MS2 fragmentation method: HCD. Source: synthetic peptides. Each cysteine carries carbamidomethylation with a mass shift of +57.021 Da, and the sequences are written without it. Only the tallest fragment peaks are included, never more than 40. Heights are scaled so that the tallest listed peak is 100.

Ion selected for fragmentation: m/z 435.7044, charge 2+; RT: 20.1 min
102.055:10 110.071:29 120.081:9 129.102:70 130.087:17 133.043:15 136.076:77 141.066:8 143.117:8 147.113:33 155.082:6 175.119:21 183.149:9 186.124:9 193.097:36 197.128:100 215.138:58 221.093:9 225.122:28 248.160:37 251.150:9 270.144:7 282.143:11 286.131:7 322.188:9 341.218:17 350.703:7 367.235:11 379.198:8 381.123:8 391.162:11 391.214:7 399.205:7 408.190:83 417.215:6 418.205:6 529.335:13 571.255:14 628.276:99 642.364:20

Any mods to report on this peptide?
No.

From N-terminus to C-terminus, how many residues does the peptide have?
It contains 7 residues.

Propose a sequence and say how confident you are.
ELGYCTK
Probability correct: 99%

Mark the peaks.
102.06 a1 | 129.10 y1-H2O | 130.09 y1-NH3 | 133.04 C(cam) immonium | 136.08 Y immonium | 147.11 y1 | 193.10 GY-CO internal | 215.14 a2 | 221.09 GY internal | 225.12 b2-H2O | 248.16 y2 | 282.14 b3-H2O | 286.13 y4^2+ | 381.12 GYC internal | 391.16 y3-NH3 | 408.19 y3 | 571.26 y4 | 628.28 y5

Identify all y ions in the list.
y1, y2, y3, y4 and y5.

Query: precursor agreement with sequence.
Against the calculated m/z of 435.7049, the error is -1.2 ppm.